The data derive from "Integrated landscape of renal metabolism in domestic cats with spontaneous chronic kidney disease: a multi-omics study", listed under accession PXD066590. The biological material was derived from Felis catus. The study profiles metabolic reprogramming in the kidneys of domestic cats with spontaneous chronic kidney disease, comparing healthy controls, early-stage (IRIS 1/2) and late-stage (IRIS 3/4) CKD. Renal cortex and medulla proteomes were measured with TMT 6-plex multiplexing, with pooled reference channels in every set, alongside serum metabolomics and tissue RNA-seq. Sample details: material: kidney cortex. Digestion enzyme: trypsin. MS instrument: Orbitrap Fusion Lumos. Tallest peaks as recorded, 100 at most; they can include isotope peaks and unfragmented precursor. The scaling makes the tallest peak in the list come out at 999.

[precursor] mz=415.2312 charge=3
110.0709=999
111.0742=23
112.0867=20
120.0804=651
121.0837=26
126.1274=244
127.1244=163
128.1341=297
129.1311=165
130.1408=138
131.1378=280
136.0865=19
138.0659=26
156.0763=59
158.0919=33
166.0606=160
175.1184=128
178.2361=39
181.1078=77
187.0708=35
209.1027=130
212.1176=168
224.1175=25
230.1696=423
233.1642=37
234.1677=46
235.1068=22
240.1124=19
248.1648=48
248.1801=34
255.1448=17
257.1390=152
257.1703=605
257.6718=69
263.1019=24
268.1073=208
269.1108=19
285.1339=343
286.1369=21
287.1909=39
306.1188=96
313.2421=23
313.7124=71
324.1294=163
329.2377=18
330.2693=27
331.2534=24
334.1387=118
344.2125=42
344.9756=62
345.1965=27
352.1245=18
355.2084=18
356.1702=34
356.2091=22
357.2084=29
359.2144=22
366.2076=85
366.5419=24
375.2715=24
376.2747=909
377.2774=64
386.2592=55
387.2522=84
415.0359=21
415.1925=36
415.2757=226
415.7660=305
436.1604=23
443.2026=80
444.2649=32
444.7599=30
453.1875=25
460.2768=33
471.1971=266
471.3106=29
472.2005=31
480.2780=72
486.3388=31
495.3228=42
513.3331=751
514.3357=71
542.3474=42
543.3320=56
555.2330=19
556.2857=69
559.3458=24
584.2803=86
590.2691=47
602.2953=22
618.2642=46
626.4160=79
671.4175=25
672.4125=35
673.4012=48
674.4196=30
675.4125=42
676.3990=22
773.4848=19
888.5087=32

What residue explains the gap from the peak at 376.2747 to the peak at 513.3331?
The residue matching the gap of 137.0584 is histidine (H), residue mass 137.0589.

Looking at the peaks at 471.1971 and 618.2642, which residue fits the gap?
Subtraction gives 147.0671, which matches the residue mass of phenylalanine (F) (147.0684).

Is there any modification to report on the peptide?
The answer is yes: a TMT 6/10/11-plex tag on K8.

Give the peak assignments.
[(110.0709, "imm(H)"), (376.2747, "y1"), (513.3331, "y2"), (120.0804, "imm(F)"), (257.1703, "y2++"), (230.1696, "intact tag"), (285.1339, "b2"), (128.1341, "tag reporter"), (131.1378, "tag reporter"), (471.1971, "b4"), (126.1274, "tag reporter"), (129.1311, "tag reporter"), (127.1244, "tag reporter"), (324.1294, "int(HAD)"), (257.1390, "a2"), (130.1408, "tag reporter"), (209.1027, "int(HA)"), (334.1387, "int(ADF)"), (366.2076, "y7+++"), (443.2026, "a4"), (626.4160, "y3"), (181.1078, "int(HA-CO)"), (480.2780, "y6++"), (313.7124, "y3++"), (514.3357, "y2 isotope"), (257.6718, "y2++ isotope"), (377.2774, "y1 isotope"), (590.2691, "a5"), (618.2642, "b5"), (495.3228, "y2-H2O"), (187.0708, "int(AD)"), (356.1702, "b3"), (888.5087, "y5"), (472.2005, "b4 isotope"), (444.7599, "y5++"), (121.0837, "imm(F) isotope"), (453.1875, "b4-H2O"), (263.1019, "int(DF)"), (366.5419, "y7+++ isotope"), (111.0742, "imm(H) isotope"), (235.1068, "int(DF-CO)"), (286.1369, "b2 isotope"), (773.4848, "y4")]

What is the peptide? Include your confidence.
FHADFIHK(tmt), near certain, 99%